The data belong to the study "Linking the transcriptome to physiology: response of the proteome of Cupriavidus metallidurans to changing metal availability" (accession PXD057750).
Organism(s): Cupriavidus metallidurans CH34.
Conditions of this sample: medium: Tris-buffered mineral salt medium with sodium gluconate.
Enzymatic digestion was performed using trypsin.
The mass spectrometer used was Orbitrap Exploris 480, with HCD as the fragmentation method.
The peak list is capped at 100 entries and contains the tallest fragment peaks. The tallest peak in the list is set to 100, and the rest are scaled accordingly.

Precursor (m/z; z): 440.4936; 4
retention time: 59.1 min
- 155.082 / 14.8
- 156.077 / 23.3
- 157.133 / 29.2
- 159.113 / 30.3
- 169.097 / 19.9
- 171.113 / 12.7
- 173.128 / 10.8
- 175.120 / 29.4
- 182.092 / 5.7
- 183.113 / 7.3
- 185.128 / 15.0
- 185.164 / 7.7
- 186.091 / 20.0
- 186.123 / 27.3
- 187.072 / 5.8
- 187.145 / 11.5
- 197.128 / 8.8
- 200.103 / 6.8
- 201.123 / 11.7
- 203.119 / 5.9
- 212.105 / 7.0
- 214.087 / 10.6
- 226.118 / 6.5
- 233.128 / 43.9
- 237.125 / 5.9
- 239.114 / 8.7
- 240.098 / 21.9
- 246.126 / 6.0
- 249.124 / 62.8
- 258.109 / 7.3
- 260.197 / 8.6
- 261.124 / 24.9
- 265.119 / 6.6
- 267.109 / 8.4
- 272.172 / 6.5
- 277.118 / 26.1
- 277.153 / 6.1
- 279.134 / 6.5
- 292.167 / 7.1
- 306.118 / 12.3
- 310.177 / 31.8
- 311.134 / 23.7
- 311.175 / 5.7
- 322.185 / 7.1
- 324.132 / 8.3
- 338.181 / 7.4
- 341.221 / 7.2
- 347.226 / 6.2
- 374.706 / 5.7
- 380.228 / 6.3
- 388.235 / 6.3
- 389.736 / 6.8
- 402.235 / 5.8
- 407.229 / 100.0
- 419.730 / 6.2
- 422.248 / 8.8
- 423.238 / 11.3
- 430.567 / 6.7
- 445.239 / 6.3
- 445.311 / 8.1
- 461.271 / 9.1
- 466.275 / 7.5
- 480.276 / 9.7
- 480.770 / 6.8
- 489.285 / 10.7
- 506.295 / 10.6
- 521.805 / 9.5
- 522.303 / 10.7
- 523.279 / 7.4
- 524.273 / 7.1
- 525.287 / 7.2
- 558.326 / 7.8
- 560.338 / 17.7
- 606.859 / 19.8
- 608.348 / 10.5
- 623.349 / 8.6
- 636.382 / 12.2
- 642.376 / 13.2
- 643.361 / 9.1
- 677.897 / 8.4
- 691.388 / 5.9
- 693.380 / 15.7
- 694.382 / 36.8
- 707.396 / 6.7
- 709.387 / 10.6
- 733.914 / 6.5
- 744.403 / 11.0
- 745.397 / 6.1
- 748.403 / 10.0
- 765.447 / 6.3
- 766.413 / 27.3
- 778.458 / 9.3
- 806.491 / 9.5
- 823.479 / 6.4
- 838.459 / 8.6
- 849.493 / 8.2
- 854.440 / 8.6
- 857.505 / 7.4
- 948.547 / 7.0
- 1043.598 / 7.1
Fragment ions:
- y3, 407.229
- a2, 249.124
- y2, 310.177
- b2, 277.118
- y10^2, 606.859
- y11^2, 642.376
- y6, 744.403
- y8^2 iso1, 522.303
- y4, 506.295
- y8^2, 521.805
- y5, 643.361
- y12^2, 677.897
- internal THV, 338.181
- y5^2, 322.185
- y2-18, 292.167
- internal AAG, 200.103
Potential peptides:
- FEQAAGIK[Carbamidomethyl]LTHVPYK: 0.70
Observed mass: 1757.945 Da